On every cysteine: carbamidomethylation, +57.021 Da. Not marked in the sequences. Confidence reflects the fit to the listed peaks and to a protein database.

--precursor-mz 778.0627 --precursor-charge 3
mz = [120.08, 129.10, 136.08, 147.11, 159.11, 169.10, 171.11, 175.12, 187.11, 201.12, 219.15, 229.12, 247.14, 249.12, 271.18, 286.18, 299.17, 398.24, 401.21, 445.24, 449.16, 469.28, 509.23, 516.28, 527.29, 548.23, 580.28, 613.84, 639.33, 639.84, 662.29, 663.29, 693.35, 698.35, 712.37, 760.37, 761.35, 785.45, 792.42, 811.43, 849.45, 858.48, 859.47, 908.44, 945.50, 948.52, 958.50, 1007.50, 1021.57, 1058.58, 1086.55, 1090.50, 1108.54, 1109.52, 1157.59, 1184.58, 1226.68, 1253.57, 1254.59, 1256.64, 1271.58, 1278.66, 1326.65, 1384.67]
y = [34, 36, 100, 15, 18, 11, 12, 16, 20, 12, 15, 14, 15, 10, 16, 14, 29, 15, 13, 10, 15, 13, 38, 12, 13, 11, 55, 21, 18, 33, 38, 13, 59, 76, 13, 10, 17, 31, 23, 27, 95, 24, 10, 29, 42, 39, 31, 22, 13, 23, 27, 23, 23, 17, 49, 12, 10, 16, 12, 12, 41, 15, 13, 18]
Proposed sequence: SVVYKEEEGSYLVGVLAGM(ox)ASK
P(correct): 99%
Mods: oxidation on M19
Chemical formula: C103H166N24O35S
Matched intensity: 43%
Bond coverage: 10 of 21
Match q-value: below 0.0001
Observed mass: 2331.166 Da
Order not fixed by the main ion series: S1-V2, Y4-Y11, G18-S21
Fragment matches: 129.10: y1-H2O, 136.08: Imm-Y, 147.11: y1, 159.11: a2, 169.10: b2-H2O, 187.11: b2, 286.18: b3, 445.24: y5-CH4SO, 509.23: y5, 516.28: y6-CH4SO, 580.28: y6, 693.35: y7, 785.45: y9-CH4SO, 792.42: y8, 849.45: y9, 948.52: y10, 1090.50: b10-H2O, 1253.57: b11-H2O, 1271.58: b11, 1384.67: b12
Apparently also in the isolation window: AGGLVAQFLPEAPER, charge 2, m/z 777.92; its peaks: 175.12: y1, 299.17: b4, 398.24: b5, 401.21: y3, 469.28: b6, 698.35: y6, 811.43: y7, 958.50: y8, 1086.55: y9, 1157.59: y10

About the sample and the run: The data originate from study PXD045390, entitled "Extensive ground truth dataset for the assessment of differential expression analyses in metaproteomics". Cleaved with trypsin. Instrument and fragmentation method: Orbitrap Exploris 480, HCD.